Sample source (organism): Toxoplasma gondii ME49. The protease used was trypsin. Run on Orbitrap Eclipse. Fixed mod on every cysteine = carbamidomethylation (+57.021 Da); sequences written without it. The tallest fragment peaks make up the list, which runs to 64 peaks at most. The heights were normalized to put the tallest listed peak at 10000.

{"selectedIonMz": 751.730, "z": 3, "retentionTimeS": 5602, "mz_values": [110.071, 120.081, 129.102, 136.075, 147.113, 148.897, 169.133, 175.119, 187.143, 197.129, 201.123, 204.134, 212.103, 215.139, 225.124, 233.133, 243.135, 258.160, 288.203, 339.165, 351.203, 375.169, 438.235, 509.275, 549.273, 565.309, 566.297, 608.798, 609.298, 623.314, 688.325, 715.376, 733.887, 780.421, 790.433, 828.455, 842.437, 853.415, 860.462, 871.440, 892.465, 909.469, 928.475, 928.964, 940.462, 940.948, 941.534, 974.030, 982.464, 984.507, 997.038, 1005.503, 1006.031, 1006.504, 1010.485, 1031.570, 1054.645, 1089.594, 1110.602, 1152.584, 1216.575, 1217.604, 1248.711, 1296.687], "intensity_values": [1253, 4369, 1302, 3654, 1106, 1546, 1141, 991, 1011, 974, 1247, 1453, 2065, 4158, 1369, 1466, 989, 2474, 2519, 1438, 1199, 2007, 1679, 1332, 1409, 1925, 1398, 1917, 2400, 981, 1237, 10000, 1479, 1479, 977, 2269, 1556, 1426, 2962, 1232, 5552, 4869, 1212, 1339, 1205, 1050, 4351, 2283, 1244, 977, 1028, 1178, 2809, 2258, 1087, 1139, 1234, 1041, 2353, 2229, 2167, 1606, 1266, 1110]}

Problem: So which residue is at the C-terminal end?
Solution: R (arginine).

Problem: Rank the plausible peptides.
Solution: ELGGLGM[+15.9949]LSMGHILIPQSDLR
Probability correct: 98%
Runners-up: none

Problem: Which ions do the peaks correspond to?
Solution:
y_6 715.376
y_16 2+ 892.465
y_8 941.534
a_2 215.139
y_16-CH4SO 2+ 860.462
y_19 2+ 1006.031
y_2 288.203
y_19-CH4SO 2+ 974.030
y_7 828.455
internal GLGM[+15.9949] 375.169
y_13 2+ 733.887
b_4-H2O 339.165
b_2-H2O 225.124
b_6-H2O 509.275
y_11 1248.711
H immonium 110.071
y_9 1054.645
y_19-H2O 2+ 997.038
y_1 175.119
b_2 243.135
y_14 2+ 790.433

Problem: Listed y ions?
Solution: y1, y2, y6, y7, y8, y9, y11, y13, y14, y16 and y19.